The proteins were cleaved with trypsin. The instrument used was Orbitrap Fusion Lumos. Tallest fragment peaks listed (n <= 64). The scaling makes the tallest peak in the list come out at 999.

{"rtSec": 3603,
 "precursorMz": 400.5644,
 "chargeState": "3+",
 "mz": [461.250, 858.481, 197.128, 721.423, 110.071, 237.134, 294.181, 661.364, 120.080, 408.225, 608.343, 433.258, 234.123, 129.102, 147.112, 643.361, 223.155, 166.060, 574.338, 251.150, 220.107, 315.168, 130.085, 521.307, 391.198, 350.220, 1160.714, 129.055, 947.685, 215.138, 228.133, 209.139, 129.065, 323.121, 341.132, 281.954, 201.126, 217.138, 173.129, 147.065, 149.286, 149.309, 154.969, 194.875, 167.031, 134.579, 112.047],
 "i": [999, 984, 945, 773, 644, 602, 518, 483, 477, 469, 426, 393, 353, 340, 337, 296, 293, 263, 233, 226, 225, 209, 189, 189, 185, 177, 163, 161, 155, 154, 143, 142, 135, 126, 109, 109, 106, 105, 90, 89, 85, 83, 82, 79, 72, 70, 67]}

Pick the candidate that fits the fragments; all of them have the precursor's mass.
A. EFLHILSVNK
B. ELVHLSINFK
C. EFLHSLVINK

Candidate B. Compare the matched b and y ions: 1 for A, 7 for B and 1 for C.

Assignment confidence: 99%
Peak labels:
* 147.112 = y1
* 294.181 = y2
* 408.225 = y3
* 521.307 = y4
* 608.343 = y5
* 721.423 = y6
* 858.481 = y7
* 129.102 = y1-H2O
* 130.085 = y1-NH3
* 391.198 = y3-NH3
* 461.250 = b4-H2O
* 574.338 = b5-H2O
* 661.364 = b6-H2O
* 215.138 = a2
* 209.139 = int VH-CO
* 223.155 = int HL-CO
* 228.133 = int IN
* 237.134 = int VH
* 251.150 = int HL
* 315.168 = int SIN
* 350.220 = int LVH
* 110.071 = immonium H
* 120.080 = immonium F